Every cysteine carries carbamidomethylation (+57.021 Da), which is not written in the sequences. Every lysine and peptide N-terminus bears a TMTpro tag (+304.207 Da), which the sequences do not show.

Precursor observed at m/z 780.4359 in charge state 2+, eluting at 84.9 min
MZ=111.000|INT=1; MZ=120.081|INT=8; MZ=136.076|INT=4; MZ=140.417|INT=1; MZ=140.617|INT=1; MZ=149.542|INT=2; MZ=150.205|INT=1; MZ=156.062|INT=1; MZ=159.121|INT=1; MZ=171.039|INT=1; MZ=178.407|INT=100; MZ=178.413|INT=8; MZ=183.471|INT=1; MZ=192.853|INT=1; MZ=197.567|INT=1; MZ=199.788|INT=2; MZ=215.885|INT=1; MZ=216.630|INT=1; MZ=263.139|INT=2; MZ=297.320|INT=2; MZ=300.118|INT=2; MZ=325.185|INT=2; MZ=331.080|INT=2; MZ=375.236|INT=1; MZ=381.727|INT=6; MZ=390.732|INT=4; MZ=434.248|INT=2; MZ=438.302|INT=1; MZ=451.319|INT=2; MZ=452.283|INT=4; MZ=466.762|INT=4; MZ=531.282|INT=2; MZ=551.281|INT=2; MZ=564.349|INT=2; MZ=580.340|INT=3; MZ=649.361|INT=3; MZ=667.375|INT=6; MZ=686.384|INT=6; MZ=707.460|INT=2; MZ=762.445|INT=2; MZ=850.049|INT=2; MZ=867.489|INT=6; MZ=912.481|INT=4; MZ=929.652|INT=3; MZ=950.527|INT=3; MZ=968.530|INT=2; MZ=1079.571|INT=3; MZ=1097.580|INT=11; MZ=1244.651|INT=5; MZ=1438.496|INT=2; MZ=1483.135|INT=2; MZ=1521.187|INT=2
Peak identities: 120.08 -> F immonium | 452.28 -> b1 | 580.34 -> b2 | 649.36 -> b3-H2O | 667.38 -> b3 | 762.45 -> b4-H2O | 867.49 -> b5 | 950.53 -> b6-H2O | 968.53 -> b6 | 1079.57 -> b7-H2O | 1097.58 -> b7 | 1244.65 -> b8
Call: FQSISTEFLAL 99%
Modified residues: only the fixed ones; Elemental formula: C67[13C]7H115N13[15N]2O21; Intensity explained: 23%; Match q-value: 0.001; Protein match: Cytoplasmic dynein 1 heavy chain 1 (DYNC1H1, Q14204); Position in protein: 1568-1578; Precursor neutral mass: 1558.857 Da; Termini: one end was not made by the enzyme; Order not shown by the fragments: I4-S5, L9-L11

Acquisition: The sample was prepared from Homo sapiens. Experimental condition: strain: HCT116; material: cell lysate; extract: soluble fraction after 48-58 °C heat gradient; multiplexed treatments: water control, O-acetyl-ADP-ribose, ADP-ribose, nicotinamide, NAD, AMP (1 mM each). Enzymatic digestion was performed using trypsin. Peptides were fragmented with HCD and the spectra were recorded on Orbitrap Fusion Lumos.